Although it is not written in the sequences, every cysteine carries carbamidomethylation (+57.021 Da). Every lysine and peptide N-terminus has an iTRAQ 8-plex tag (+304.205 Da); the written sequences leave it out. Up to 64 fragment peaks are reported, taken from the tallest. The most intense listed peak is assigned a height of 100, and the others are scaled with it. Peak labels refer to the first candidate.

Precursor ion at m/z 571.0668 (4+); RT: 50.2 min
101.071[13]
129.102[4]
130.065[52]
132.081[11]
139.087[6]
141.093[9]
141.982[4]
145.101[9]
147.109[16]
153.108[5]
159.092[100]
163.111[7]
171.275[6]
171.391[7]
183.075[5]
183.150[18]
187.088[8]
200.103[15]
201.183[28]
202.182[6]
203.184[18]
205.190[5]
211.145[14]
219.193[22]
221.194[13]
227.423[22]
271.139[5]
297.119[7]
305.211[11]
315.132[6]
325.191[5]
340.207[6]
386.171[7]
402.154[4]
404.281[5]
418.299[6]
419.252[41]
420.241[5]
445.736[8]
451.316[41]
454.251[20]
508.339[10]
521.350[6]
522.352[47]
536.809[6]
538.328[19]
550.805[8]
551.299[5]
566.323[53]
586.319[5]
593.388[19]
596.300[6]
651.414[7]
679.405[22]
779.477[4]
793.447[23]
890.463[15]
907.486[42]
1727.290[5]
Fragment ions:
- 451.32: y1 +K
- 522.35: y2 +A
- 593.39: y3 +A
- 779.48: y4 +W
- 419.25: b1 +N
- 566.32: b2 +F
- 679.41: b3 +I
- 793.45: b4 +N
- 907.49: b5 +N
- 890.46: b5-NH3
- 538.33: a2
- 651.41: a3
- 183.15: int PL-CO
- 200.10: int AQ
- 211.15: int PL
- 271.14: int AQA
- 596.30: int PLAQAD
- 101.07: imm. Q
- 159.09: imm. W
- 305.21: intact tag
Best hit: NFINNPLAQADWAAK (confidence 99%)
Modified residues: only the fixed ones; Theoretical neutral mass: 2280.2476 Da; Precursor error: -4.2 ppm; Matched intensity: 57%; Bond coverage: 9 of 14; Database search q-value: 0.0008; Precursor neutral mass: 2280.238 Da; Order taken from the database: P6-D11

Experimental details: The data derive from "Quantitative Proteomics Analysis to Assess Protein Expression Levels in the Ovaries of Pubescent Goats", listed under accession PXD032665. The origin of the sample is Capra hircus. Sample conditions: strain: Anhui white goat; material: ovary; itraq mix: prepubertal and pubertal ovaries. The sample was digested using trypsin. The instrument in this experiment was Q Exactive HF.